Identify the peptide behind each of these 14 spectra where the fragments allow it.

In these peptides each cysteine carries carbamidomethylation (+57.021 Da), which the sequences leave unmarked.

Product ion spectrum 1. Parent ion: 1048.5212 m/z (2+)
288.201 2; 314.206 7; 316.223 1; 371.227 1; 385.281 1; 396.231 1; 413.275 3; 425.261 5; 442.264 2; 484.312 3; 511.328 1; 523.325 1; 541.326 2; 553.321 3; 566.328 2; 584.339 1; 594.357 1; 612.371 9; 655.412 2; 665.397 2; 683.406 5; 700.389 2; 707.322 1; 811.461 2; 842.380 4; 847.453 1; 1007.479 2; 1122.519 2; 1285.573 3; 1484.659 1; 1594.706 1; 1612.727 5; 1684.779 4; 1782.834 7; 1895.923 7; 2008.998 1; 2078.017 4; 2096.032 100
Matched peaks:
288.201 y2 +LR
425.261 y3 +H
553.321 y4 +Q
700.389 y5 +F
847.453 y6 +F
1007.479 y7 +C
1122.519 y8 +D
1285.573 y9 +Y
707.322 y10(2+) +Q
1484.659 y11 +A
1612.727 y13 +GA
842.380 y14(2+) +A
1782.834 y15 +V
1895.923 y16 +L
2008.998 y17 +L
314.206 b3 +SLL
413.275 b4 +V
484.312 b5 +A
541.326 b6 +G
612.371 b7 +A
683.406 b8 +A
811.461 b9 +Q
1594.706 y13-H2O
523.325 b6-H2O
594.357 b7-H2O
665.397 b8-H2O
385.281 a4
655.412 a8
2096.032 p
Top candidate: SLLVAGAAQYDCFFQHLR
How sure: near certain
Molecular formula: C95H142N26O26S; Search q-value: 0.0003; Protein: CLIP-associating protein 2 (Clasp2, Q8BRT1); Organism: Mus musculus

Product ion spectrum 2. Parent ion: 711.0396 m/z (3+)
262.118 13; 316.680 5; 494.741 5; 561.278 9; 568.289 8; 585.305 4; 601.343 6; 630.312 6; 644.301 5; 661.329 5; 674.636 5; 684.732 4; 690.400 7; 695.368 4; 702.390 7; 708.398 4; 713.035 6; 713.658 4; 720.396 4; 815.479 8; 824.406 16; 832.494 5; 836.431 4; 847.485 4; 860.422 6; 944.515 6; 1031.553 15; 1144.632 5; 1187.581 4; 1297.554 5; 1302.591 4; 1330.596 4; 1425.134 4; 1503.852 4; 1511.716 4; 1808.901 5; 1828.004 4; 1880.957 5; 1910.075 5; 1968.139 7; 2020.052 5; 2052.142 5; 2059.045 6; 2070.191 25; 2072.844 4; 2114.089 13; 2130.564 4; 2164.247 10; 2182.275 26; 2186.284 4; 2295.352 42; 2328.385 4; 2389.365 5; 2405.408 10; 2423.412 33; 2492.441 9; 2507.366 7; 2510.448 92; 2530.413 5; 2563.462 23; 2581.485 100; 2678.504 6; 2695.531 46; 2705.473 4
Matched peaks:
601.343 y5
702.390 y6 +T
815.479 y7 +L
944.515 y8 +E
1031.553 y9 +S
1144.632 y10 +L
1880.957 y16
568.289 b5
824.406 b7 +QQ
1187.581 b10 +YLS
Top candidate: HLVAM(ox)QQYLSELTGFLHK
How sure: very likely
Molecular formula: C97H151N25O27S; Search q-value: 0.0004; Protein: WD repeat and coiled-coil-containing protein (Wdcp, Q6NV72); Organism: Mus musculus

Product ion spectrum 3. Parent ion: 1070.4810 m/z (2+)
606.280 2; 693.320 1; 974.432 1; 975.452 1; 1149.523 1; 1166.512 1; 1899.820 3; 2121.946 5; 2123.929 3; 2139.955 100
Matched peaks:
606.280 y5
693.320 y6 +S
975.452 y9 +PNA
1149.523 y11 +SS
974.432 b10-NH3
2139.955 p
Top candidate: QISGSSTGCLSSPNASM(ox)QSPK
How sure: toss-up

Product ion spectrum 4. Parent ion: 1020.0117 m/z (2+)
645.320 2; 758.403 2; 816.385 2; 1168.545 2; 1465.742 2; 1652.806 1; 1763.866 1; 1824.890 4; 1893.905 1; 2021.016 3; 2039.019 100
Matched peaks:
645.320 y5
758.403 y6 +I
1652.806 y14
1824.890 y16 +TA
816.385 b7
1168.545 b11
1465.742 b14 +IIA
2039.019 p
Top candidate: TITAYHESGHAIIAYYTK
How sure: very likely
Molecular formula: C94H139N23O28; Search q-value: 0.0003; Protein: ATP-dependent zinc metalloprotease YME1L1 (Yme1l1, O88967); Organism: Mus musculus

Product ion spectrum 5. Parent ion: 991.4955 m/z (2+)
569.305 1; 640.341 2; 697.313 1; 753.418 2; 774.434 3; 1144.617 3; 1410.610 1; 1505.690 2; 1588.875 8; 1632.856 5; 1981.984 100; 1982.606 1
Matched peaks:
1632.856 y16
1410.610 b13
697.313 b13-NH3(2+)
1505.690 b14-H2O
1981.984 p
Top candidate: WYHGHISGGQAESLLQAK
How sure: toss-up

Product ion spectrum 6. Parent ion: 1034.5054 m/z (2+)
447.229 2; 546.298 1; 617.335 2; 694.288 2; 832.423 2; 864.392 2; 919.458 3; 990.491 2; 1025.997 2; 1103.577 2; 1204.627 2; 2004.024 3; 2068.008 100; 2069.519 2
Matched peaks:
447.229 y4
546.298 y5 +V
617.335 y6 +A
832.423 y8 +SQ
919.458 y9 +S
990.491 y10 +A
1103.577 y11 +L
1204.627 y12 +T
694.288 b6
864.392 b8 +GI
1025.997 p-NH3(2+)
2068.008 p
Top candidate: LGNDFM(ox)GITLASSQAVSNAR
How sure: very likely
Molecular formula: C86H142N26O31S; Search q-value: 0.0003; Protein: Glyoxalase domain-containing protein 4 (Glod4, Q9CPV4); Organism: Mus musculus

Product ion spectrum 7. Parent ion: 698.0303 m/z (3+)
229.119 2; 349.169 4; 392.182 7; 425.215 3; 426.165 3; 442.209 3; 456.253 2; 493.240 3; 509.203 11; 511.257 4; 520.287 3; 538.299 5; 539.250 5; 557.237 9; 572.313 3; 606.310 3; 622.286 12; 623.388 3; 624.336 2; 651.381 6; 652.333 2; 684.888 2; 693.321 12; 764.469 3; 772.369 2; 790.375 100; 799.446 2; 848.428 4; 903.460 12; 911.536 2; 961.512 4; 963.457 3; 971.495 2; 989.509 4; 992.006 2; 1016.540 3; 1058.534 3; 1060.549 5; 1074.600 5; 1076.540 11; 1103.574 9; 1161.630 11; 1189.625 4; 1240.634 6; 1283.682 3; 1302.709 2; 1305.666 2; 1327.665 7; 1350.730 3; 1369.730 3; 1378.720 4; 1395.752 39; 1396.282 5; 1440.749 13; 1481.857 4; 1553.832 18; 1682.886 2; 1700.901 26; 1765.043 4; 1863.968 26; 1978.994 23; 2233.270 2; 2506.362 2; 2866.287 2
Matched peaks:
349.169 y3 +DSK
509.203 y4 +C
622.286 y5 +L
693.321 y6 +A
790.375 y7 +P
903.460 y8 +L
1016.540 y9 +L
1103.574 y10 +S
1240.634 y11 +H
1327.665 y12 +S
1440.749 y13 +L
1553.832 y14 +L
1700.901 y15 +F
1863.968 y16 +Y
1978.994 y17 +D
229.119 b2 +LD
392.182 b3 +Y
539.250 b4 +F
652.333 b5 +L
989.509 b8 +LSH
1076.540 b9 +S
1189.625 b10 +L
1302.709 b11 +L
772.369 y7-H2O
1682.886 y15-H2O
971.495 b8-H2O
1058.534 b9-H2O
511.257 a4
624.336 a5
961.512 a8
1161.630 a10
425.215 internal LSHS
426.165 internal DYF
442.209 internal PALC
557.237 internal PALCD
Top candidate: LDYFLLSHSLLPALCDSK
How sure: near certain
Molecular formula: C96H150N22O28S; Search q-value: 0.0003; Protein: DNA repair nuclease/redox regulator APEX1 (Apex1, P28352); Organism: Mus musculus

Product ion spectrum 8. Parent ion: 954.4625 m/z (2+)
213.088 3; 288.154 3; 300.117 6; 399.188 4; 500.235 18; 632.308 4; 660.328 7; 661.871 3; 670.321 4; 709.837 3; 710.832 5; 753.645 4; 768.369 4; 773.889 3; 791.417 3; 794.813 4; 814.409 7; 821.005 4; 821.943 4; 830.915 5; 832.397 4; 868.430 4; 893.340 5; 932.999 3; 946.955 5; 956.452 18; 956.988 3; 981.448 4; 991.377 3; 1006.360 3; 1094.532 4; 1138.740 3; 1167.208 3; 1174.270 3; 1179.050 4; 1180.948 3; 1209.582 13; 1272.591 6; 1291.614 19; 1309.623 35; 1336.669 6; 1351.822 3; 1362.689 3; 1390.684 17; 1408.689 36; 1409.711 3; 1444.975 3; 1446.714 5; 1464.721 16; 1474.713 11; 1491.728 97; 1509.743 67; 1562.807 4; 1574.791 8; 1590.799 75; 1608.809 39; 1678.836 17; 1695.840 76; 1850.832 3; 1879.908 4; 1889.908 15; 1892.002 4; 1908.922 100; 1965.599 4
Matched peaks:
1094.532 y9
1209.582 y10 +D
1608.809 y14
1695.840 y15 +S
213.088 b2 +DP
300.117 b3 +S
814.409 b8
1590.799 y14-H2O
1678.836 y15-NH3
399.188 b8-NH3(2+)
Top candidate: DPSTKGLDPHLSHQM(ox)TK
How sure: very likely
Molecular formula: C80H130N24O28S; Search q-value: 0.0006; Protein: Muscarinic acetylcholine receptor M5 (Chrm5, Q920H4); Organism: Mus musculus

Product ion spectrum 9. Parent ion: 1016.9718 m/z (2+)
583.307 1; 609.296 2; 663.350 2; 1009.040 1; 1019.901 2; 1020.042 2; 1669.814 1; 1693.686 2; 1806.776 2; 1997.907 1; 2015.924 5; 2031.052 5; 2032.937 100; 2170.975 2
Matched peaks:
583.307 y5
1693.686 y14
1806.776 y15 +L
663.350 b5
2032.937 p
Top candidate: IILCYSNNGHYDSVYSK
How sure: very likely
Molecular formula: C90H133N23O29S; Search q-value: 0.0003; Protein: UDP-N-acetylglucosamine transferase subunit ALG13 (Alg13, Q9D8C3); Organism: Mus musculus

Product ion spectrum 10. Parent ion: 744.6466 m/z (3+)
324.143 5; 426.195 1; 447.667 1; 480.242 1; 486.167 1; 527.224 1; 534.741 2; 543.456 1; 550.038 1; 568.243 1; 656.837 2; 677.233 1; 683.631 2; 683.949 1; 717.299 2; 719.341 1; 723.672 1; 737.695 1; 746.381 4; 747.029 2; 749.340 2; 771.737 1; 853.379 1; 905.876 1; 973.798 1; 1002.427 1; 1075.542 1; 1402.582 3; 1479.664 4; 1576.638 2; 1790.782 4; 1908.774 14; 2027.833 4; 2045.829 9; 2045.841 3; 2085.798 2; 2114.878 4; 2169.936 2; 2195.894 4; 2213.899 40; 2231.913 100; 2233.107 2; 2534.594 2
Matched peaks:
527.224 y4
1908.774 y15
2045.841 y16 +H
324.143 b2 +WH
2085.798 b16
2027.833 y16-H2O
749.340 b6-H2O
2231.913 p
Top candidate: WHTGERPFM(ox)CNWSYCGK
How sure: very likely
Molecular formula: C98H134N28O27S3; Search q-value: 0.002; Protein: Transcription factor Sp1 (Sp1, O89090); Organism: Mus musculus

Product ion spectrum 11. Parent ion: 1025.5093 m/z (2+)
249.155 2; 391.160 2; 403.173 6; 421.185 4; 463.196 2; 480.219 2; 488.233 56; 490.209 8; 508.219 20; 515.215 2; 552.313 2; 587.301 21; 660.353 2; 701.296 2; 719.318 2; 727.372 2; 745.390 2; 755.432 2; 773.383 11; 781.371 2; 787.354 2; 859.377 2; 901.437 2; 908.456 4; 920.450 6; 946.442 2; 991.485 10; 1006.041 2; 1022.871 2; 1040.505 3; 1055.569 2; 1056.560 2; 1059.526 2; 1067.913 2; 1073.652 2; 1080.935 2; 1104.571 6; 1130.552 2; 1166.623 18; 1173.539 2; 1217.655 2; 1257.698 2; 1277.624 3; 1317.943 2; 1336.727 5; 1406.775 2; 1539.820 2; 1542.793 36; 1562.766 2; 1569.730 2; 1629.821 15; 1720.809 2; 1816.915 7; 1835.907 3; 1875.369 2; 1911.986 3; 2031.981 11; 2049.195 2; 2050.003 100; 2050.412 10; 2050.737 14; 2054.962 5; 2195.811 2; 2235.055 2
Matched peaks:
920.450 y7
991.485 y8 +A
1104.571 y9 +I
1217.655 y10 +L
946.442 b9
1059.526 b10 +I
1130.552 b11 +A
781.371 b15(2+)
2050.003 p
Top candidate: DGDGKCSILIASNETWRK
How sure: very likely
Molecular formula: C86H140N26O30S; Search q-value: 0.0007; Protein: Lymphocyte antigen 75 (Ly75, Q60767); Organism: Mus musculus

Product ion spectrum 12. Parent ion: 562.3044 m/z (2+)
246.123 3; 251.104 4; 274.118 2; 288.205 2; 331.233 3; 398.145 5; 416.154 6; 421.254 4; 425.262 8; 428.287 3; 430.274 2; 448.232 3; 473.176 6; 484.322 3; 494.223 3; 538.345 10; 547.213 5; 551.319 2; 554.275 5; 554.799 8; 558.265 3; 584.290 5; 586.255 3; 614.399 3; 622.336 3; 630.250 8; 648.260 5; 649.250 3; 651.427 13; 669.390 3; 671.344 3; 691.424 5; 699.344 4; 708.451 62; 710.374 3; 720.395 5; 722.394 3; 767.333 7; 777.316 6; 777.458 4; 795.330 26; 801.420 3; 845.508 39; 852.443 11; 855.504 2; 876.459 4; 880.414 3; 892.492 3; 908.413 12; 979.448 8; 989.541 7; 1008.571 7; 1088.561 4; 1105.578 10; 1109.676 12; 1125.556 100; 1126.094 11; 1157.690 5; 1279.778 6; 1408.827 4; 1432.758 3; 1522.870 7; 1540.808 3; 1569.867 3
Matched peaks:
288.205 y2 +IR
425.262 y3 +H
538.345 y4 +I
651.427 y5 +L
708.451 y6 +G
845.508 y7 +H
1008.571 y8 +Y
416.154 b3 +DYH
473.176 b4 +G
586.255 b5 +L
699.344 b6 +I
691.424 y6-NH3
398.145 b3-H2O
251.104 a2
558.265 a5
671.344 a6
421.254 internal HGLI
Top candidate: DYHGLIHIR
How sure: near certain
Molecular formula: C51H78N16O13; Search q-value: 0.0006; Protein: Elongator complex protein 4 (Elp4, Q9ER73); Organism: Mus musculus

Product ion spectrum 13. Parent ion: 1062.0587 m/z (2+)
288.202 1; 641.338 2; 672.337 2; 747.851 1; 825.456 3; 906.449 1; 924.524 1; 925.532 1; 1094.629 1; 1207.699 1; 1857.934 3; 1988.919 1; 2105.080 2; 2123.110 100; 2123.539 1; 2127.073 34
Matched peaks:
288.202 y2 +LR
641.338 y5 +HTD
825.456 y7 +LA
924.524 y8 +V
1094.629 y10 +GI
906.449 y16(2+)
672.337 b6
2123.110 p
Top candidate: VVIEACDELGIVLAHTDLR
How sure: very likely
Molecular formula: C92H155N25O30S; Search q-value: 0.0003; Protein: Bifunctional purine biosynthesis protein ATIC (Atic, Q9CWJ9); Organism: Mus musculus

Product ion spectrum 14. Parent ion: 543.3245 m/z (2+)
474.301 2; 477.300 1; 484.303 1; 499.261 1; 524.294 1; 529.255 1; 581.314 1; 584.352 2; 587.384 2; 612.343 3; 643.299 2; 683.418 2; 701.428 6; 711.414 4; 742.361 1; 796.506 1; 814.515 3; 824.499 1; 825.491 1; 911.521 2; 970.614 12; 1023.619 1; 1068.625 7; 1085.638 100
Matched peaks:
474.301 y4
587.384 y5 +I
701.428 y6 +N
814.515 y7 +I
970.614 y8 +R
499.261 b4
612.343 b5 +I
711.414 b6 +V
824.499 b7 +L
911.521 b8 +S
683.418 y6-H2O
796.506 y7-H2O
477.300 y8-NH3(2+)
584.352 a5
1085.638 p
Top candidate: DRINIVLSR
How sure: near certain
Molecular formula: C46H84N16O14; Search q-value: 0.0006; Protein: Dihydrofolate reductase (Dhfr, P00375); Organism: Mus musculus

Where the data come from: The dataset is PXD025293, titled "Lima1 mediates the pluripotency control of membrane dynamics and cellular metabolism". The origin of the sample is Mus musculus. Proteins were proteolysed with trypsin. Spectrometer: timsTOF Pro. Multiply charged fragments may be listed at their singly charged m/z, since the data were charge-deconvoluted.